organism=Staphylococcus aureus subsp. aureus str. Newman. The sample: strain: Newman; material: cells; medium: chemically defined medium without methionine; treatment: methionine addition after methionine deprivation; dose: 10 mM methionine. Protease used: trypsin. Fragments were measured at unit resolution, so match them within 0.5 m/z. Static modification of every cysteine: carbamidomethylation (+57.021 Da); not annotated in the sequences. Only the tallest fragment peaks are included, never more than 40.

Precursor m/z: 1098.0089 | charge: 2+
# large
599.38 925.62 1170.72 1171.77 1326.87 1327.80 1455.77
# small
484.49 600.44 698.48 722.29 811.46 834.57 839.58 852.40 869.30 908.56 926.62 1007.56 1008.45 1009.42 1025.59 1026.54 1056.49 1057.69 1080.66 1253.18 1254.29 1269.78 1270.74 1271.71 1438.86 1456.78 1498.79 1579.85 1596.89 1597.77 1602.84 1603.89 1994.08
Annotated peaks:
ion	m/z
y3+	484.49
y4+	599.38
y4+ M+1	600.44
y5+	698.48
b6-H2O+	722.29
y6+	811.46
b7-NH3+	852.40
b7+	869.30
y7+	925.62
b9-H2O+	1007.56
b9-NH3+	1008.45
b9-NH3+ M+1	1009.42
b9+	1025.59
y8+	1056.49
y8+ M+1	1057.69
y9+	1170.72
y9+ M+1	1171.77
y10+	1269.78
b11+	1270.74
b11+ M+1	1271.71
y11+	1326.87
y11+ M+1	1327.80
y12-NH3+	1438.86
y12+	1455.77
y12+ M+1	1456.78
b14-NH3+	1579.85
b14+	1596.89
b14+ M+1	1597.77
y13+	1602.84
y13+ M+1	1603.89
b17-NH3+	1994.08
Hits: {"DNSEFFEGVNMNLVDWLR[Label:13C(6)15N(4)]": "secure, 99%"}
Theoretical neutral mass: 2194.0029 Da | Mass error: +0.2 ppm | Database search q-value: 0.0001 | Species: Staphylococcus aureus | Observed mass: 2194.003 Da